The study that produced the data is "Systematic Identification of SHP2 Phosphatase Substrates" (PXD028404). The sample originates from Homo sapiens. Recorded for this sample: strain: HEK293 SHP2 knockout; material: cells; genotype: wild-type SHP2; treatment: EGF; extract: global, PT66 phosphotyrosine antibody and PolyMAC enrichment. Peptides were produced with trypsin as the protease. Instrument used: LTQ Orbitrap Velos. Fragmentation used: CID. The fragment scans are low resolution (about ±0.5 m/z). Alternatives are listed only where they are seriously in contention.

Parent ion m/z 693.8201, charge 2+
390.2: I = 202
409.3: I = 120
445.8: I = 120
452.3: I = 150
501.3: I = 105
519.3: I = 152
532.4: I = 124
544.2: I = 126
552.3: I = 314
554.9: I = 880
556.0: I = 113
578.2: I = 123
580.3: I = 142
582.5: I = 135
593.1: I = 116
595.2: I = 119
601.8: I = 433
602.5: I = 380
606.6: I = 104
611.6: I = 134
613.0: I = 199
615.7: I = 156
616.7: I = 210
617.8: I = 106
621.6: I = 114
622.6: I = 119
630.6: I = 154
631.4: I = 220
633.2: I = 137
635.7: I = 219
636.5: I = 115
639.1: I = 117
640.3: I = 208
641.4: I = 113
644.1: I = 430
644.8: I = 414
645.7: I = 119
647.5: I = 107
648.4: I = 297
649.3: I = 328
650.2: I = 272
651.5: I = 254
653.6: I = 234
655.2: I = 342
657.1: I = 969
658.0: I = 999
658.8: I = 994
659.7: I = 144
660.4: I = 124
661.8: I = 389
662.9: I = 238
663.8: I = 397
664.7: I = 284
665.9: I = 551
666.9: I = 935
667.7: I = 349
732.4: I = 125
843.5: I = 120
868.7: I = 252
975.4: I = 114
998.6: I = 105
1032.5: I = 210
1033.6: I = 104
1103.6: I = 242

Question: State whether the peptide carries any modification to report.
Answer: Yes, it is modified: phosphorylation on Y11.

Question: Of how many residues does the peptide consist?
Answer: Peptide length = 12 residues.

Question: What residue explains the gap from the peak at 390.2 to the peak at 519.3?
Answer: It works out to 129.1, which fits glutamate (E) (residue mass 129.0).

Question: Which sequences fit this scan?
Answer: AIVAGDQNVEY(+79.97)K
Confidence: 99%

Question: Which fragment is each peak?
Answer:
m/z 390.2: y2
m/z 501.3: y3-H2O
m/z 519.3: y3
m/z 552.3: y9^2
m/z 601.8: y10^2
m/z 732.4: y5
m/z 843.5: y6-NH3
m/z 868.7: b9
m/z 975.4: y7
m/z 1032.5: y8
m/z 1033.6: y8 iso1
m/z 1103.6: y9